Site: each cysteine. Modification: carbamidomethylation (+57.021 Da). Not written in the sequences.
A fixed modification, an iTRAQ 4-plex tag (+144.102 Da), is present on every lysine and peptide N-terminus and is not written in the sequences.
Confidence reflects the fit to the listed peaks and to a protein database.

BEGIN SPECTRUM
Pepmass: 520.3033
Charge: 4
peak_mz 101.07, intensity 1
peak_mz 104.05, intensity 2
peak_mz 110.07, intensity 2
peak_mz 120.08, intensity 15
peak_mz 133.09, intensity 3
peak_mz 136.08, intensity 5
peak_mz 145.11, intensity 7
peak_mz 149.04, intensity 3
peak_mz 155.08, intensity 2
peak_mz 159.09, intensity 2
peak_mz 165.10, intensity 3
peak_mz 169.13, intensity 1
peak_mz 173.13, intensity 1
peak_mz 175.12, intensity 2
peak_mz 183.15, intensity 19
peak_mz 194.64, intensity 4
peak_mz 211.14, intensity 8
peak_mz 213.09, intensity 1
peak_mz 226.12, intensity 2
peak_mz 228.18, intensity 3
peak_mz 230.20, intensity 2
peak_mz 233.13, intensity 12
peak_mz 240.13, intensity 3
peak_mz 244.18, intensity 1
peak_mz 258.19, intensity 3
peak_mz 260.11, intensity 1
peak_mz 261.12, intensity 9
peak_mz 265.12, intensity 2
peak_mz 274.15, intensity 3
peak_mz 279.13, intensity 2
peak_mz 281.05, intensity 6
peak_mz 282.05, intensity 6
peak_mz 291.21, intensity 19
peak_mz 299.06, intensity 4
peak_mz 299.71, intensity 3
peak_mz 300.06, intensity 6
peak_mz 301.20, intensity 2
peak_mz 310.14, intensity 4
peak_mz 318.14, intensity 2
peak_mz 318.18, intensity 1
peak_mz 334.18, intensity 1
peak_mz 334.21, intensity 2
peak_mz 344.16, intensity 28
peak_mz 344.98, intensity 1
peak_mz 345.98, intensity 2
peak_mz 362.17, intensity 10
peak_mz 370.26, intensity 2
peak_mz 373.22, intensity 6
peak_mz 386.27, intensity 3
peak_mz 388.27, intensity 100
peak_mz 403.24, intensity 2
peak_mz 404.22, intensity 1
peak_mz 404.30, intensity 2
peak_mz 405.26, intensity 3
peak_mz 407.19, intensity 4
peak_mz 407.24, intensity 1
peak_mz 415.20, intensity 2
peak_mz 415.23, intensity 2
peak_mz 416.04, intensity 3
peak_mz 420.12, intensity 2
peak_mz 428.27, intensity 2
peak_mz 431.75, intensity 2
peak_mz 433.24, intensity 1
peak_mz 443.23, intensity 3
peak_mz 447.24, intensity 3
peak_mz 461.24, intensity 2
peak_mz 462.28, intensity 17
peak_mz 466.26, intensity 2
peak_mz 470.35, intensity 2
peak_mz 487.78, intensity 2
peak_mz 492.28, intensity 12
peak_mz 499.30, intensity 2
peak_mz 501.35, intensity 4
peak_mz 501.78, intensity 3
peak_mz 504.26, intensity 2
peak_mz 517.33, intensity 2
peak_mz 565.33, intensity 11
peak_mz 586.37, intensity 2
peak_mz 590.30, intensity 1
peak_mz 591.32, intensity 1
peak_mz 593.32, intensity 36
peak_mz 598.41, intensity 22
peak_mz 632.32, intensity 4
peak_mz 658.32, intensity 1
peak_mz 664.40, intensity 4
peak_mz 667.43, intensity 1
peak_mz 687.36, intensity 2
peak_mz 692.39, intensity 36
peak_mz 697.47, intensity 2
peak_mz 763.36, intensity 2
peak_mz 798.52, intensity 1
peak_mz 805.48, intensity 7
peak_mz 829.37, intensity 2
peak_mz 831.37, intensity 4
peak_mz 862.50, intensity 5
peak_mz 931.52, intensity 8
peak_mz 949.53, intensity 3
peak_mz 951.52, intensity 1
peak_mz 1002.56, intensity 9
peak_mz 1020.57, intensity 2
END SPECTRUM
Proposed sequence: LFGMVLGSAPYTVPLPK (99%)
PTMs: only the fixed ones
Monoisotopic mass: 2077.1889 Da
Explained intensity: 72%
Backbone bonds with an ion: 15 of 16
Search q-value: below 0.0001
Protein: MICOS complex subunit Mic60 (Immt, Q8CAQ8)
Observed mass: 2077.184 Da
Ion assignments: 104.05: immonium M, 120.08: immonium F, 136.08: immonium Y, 145.11: intact tag, 183.15: internal PL-CO, 194.64: y2^2, 211.14: internal PL, 230.20: a1, 233.13: internal PY-CO, 258.19: b1, 261.12: internal PY, 265.12: internal YT, 291.21: y1, 299.71: y4^2, 344.16: internal PYT-H2O, 362.17: internal PYT, 370.26: y2-H2O, 388.27: y2, 405.26: b2, 461.24: internal PYTV, 462.28: b3, 501.35: y3, 565.33: a4, 593.32: b4, 598.41: y4, 664.40: a5, 692.39: b5, 697.47: y5, 798.52: y6, 805.48: b6, 862.50: b7, 931.52: b8-H2O, 949.53: b8, 1002.56: b9-H2O, 1020.57: b9

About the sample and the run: Organism: Mus musculus. Recorded for this sample: material: sperm; itraq mix: Cmtm4 knockout and wild type. Digestion protease: trypsin. MS instrument: Q Exactive.